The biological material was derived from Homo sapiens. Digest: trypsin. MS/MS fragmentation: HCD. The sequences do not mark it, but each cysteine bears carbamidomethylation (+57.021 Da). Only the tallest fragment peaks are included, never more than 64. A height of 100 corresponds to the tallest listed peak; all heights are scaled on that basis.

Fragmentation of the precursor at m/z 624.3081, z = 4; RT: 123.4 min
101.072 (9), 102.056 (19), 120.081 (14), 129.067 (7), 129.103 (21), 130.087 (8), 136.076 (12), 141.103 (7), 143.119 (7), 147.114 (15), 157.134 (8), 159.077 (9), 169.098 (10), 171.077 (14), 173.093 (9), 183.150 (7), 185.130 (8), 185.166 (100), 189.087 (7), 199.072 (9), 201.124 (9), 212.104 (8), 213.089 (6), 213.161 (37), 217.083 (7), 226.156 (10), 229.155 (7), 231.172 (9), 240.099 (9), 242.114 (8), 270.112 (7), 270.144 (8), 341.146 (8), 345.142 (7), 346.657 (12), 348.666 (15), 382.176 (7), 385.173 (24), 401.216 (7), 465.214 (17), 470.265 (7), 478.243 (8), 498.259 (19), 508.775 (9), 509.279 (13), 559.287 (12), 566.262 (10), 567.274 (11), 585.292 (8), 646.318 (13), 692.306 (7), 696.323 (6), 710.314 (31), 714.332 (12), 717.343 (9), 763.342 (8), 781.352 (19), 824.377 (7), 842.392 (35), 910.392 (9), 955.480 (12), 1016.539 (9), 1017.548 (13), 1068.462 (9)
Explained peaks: 147.114 y1+ +K, 465.214 y4+ +GNM(ox), 566.262 y5+ +T, 710.314 y7+ +SG, 781.352 y8+ +A, 910.392 y9+ +E, 1068.462 y11+ +GT, 213.161 b2+ +VI, 129.103 y1-H2O+, 130.087 y1-NH3+, 401.216 y4-CH4SO+, 559.287 y6-CH4SO+, 646.318 y7-CH4SO+, 692.306 y7-H2O+, 346.657 y7-H2O++, 763.342 y8-H2O+, 382.176 y8-H2O++, 185.166 a2+, 270.144 int PAT, 345.142 int SEQ, 385.173 int PATD, 498.259 int PATDL, 585.292 int PATDLS, 101.072 imm Q, 102.056 imm E
Proposed sequence: VIPATDLSEQISTAGTEASGTGNM(ox)K (0.90)
PTMs: oxidation on M24